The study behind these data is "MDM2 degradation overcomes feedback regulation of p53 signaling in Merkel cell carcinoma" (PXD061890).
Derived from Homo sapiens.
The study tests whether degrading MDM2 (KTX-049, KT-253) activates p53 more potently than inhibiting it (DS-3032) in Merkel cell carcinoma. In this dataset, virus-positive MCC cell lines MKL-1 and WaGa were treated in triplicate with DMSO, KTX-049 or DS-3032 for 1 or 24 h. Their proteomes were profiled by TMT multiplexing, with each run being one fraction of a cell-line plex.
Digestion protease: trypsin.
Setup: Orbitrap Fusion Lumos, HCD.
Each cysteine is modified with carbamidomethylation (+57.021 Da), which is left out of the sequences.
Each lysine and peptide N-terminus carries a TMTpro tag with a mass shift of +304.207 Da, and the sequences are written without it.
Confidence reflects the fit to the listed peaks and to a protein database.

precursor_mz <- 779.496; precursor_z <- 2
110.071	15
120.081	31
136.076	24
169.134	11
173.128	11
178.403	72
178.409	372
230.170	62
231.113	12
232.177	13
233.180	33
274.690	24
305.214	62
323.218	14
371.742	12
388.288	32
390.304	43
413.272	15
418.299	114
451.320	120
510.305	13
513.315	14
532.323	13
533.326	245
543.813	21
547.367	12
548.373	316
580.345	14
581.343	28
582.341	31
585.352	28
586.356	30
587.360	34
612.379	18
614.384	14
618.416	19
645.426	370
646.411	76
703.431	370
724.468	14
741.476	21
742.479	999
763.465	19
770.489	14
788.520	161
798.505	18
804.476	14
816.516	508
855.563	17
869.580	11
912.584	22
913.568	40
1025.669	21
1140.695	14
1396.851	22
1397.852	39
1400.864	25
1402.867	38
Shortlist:
1. IDIGLPPPK	secure, 99%
Mods: only the fixed ones
Elemental formula: C61[13C]14H126N12[15N]4O18
Matched intensity: 75%
Order not fixed by the main ion series: none
Peak annotations:
110.071	15 (none)
120.081	31 (none)
136.076	24 (none)
169.134	11 (none)
173.128	11 (none)
178.403	72 (none)
178.409	372 (none)
230.170	62 (none)
231.113	12 (none)
232.177	13 (none)
233.180	33 (none)
274.690	24 (none)
305.214	62 (cleaved tag)
323.218	14 (none)
371.742	12 (y4(2+))
388.288	32 (none)
390.304	43 (a1)
413.272	15 (none)
418.299	114 (b1)
451.320	120 (y1)
510.305	13 (none)
513.315	14 (none)
532.323	13 (none)
533.326	245 (b2)
543.813	21 (none)
547.367	12 (none)
548.373	316 (y2)
580.345	14 (none)
581.343	28 (none)
582.341	31 (none)
585.352	28 (none)
586.356	30 (none)
587.360	34 (none)
612.379	18 (none)
614.384	14 (none)
618.416	19 (a3)
645.426	370 (y3)
646.411	76 (b3)
703.431	370 (b4)
724.468	14 (y4-18)
741.476	21 (none)
742.479	999 (y4)
763.465	19 (none)
770.489	14 (p-18(2+))
788.520	161 (a5)
798.505	18 (b5-18)
804.476	14 (none)
816.516	508 (b5)
855.563	17 (y5)
869.580	11 (none)
912.584	22 (y6)
913.568	40 (b6)
1025.669	21 (y7)
1140.695	14 (y8)
1396.851	22 (none)
1397.852	39 (none)
1400.864	25 (none)
1402.867	38 (none)